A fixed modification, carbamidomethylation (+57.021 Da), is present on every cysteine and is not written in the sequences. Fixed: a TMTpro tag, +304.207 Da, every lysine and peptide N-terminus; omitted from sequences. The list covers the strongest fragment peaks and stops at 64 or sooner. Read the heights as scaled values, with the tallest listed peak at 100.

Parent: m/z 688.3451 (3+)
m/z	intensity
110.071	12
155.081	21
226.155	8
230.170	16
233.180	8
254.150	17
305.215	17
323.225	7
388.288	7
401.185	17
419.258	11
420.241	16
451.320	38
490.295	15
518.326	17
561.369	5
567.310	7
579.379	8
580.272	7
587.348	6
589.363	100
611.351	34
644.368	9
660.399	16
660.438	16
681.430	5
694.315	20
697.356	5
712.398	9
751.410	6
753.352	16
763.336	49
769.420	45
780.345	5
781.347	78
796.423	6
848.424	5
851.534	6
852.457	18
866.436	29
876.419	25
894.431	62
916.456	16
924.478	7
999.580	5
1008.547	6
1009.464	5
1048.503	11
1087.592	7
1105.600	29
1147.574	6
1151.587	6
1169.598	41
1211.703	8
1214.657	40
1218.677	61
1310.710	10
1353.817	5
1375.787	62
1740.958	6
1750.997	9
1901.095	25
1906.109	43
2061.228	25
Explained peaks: b4+ (781.347), b5+ (894.431), y9-CH4SO+ (1218.677), b4-H2O+ (763.336), y4+ (769.420), y8+ (1169.598), y1+ (451.320), y2+ (611.351), a5+ (866.436), y8-CH4SO+ (1105.600), b5-H2O+ (876.419), b3+ (694.315), y5-CH4SO+ (852.457), int(PGVM[Oxidation]) (401.185), int(PGV) (254.150), tag ion (305.215), y5+ (916.456), b1+ (420.241), a4+ (753.352), b7+ (1048.503), y3+ (712.398), b2+ (580.272), y7-CH4SO+ (1008.547), y4-H2O+ (751.410), y8-H2O+ (1151.587), b8+ (1147.574)
Proposed peptide: DCNSLPGVM[Oxidation]GTCK, 99%
Modifications: oxidation on M9 | Chemical formula: C72[13C]14H145N19[15N]4O28S3 | Calculated mass: 2062.0143 Da | Error: -0.4 ppm | Bonds covered: 11 of 12 | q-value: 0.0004 | Protein match: receptor protein-tyrosine kinase (Epha4, D3ZZK3) | Protein positions: 107-119 | Observed mass: 2062.013 Da | Order not fixed by the main ion series: P6-G7

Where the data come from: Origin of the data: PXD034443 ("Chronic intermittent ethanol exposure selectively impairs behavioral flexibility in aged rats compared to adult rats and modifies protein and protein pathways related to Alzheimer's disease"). Organism: Rattus norvegicus. Experimental condition: material: hippocampus; time: young adult (8 weeks old at start); tmt mix: ethanol gavage and water gavage rats; fraction: 1. The peptides come from proteins digested with trypsin. Spectrometer: Q Exactive HF.